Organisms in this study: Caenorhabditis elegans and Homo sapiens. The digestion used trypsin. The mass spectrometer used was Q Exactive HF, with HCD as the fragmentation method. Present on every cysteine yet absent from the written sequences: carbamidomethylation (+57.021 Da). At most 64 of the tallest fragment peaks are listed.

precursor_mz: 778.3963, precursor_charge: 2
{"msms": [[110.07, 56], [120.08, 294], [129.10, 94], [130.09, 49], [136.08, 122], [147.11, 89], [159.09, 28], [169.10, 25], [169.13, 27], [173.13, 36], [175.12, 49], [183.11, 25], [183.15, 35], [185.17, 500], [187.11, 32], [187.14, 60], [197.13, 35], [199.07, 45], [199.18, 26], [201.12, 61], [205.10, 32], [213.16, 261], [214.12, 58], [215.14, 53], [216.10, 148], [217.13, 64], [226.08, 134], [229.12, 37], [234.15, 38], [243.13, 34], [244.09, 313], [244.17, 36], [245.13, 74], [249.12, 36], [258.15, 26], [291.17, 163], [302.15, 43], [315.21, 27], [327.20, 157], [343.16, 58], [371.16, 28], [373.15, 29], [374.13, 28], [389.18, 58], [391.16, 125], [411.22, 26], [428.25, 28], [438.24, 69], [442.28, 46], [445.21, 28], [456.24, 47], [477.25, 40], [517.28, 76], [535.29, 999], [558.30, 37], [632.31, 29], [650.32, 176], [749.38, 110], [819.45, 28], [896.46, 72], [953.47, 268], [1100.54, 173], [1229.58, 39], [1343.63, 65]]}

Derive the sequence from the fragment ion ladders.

The precursor has m/z 778.3963 and charge 2+, which gives a neutral mass of 1554.778 Da.

y ions: C-terminus first, starting mass water plus a proton (19.018):
y1 147.11: +128.09 = K
y2 234.15: +87.04 = S
y3 291.17: +57.02 = G
y4 438.24: +147.07 = F
y5 535.29: +97.05 = P
y6 650.32: +115.03 = D
y7 749.38: +99.06 = V
y8 896.46: +147.08 = F
y9 953.47: +57.01 = G
y10 1100.54: +147.07 = F
y11 1229.58: +129.04 = E
y12 1343.63: +114.05 = N
From the final y ion to the whole peptide (MH+): 212.16 = a gap that may be L/I + V (this step gives no order)

Start at 1.007 (a proton) and follow the b series from the N-terminus:
b2 213.16: +212.15 = a gap that may be L/I + V (this step gives no order)
b3 327.20: +114.04 = N
b4 456.24: +129.04 = E

That gives [212.15]NEFGFVDPFGSK; these steps do not settle the rest.

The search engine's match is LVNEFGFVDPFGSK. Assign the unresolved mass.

212.15 Da is LV, whose residues add up to 212.152.
The whole peptide comes to 1554.772 Da, against 1554.778 measured.

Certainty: 99%
Ion assignments: y(1) = 147.11, y(2) = 234.15, y(3) = 291.17, y(4) = 438.24, y(5) = 535.29, y(6) = 650.32, y(7) = 749.38, y(8) = 896.46, y(9) = 953.47, y(9)++ = 477.25, y(10) = 1100.54, y(11) = 1229.58, y(12) = 1343.63, b(2) = 213.16, b(3) = 327.20, b(4) = 456.24, y(1)-H2O = 129.10, y(1)-NH3 = 130.09, y(5)-H2O = 517.28, y(6)-H2O = 632.31, a(2) = 185.17, a(4) = 428.25, int(FG) = 205.10, int(VN) = 214.12, int(NE-CO) = 216.10, int(PF-CO) = 217.13, int(NE-H2O) = 226.08, int(NE) = 244.09, int(PF) = 245.13, int(PFG) = 302.15, int(VNE) = 343.16, int(NEF-H2O) = 373.15, int(PFGS) = 389.18, int(NEF) = 391.16, imm(F) = 120.08